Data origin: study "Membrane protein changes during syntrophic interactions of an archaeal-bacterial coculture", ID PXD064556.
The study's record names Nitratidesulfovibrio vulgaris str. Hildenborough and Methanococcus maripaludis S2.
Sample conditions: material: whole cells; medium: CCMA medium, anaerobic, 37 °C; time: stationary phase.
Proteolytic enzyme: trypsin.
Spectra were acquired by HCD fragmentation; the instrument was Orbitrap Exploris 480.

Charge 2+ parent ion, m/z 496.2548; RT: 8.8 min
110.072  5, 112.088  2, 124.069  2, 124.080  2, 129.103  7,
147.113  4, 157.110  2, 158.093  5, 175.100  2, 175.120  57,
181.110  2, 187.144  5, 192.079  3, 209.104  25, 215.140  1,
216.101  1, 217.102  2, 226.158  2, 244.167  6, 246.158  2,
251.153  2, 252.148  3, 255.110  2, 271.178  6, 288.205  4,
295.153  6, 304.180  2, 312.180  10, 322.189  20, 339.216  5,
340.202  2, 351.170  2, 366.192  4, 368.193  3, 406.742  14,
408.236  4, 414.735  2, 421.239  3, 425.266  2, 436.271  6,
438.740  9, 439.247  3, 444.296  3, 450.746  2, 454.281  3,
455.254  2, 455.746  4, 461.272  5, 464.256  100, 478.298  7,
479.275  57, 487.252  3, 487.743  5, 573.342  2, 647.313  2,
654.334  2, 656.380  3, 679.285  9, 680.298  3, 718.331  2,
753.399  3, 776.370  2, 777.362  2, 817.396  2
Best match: DRM[Oxidation]EGIVR
Chance of being right: 0.99
Formula: C39H70N14O14S | Calculated monoisotopic mass: 990.4917 Da | Cleavages seen: 5 of 7 | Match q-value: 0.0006 | From protein: GTPase Der (der, Q725L9) | Protein positions: 39-46 | Organism: Nitratidesulfovibrio vulgaris | Precursor neutral mass: 990.495 Da
Explained peaks: 464.256 p-CH4SO^2; 175.120 y1; 406.742 y7-CH4SO^2; 438.740 y7^2; 158.093 y1-NH3; 487.743 p-NH3^2; 487.252 p-H2O^2; 753.399 b7-CH4SO; 656.380 y6-CH4SO; 444.296 y4; 573.342 y5; 112.088 Imm-R-NH3; 255.110 b2-NH3; 157.110 y1-H2O; 817.396 b7; 718.331 b6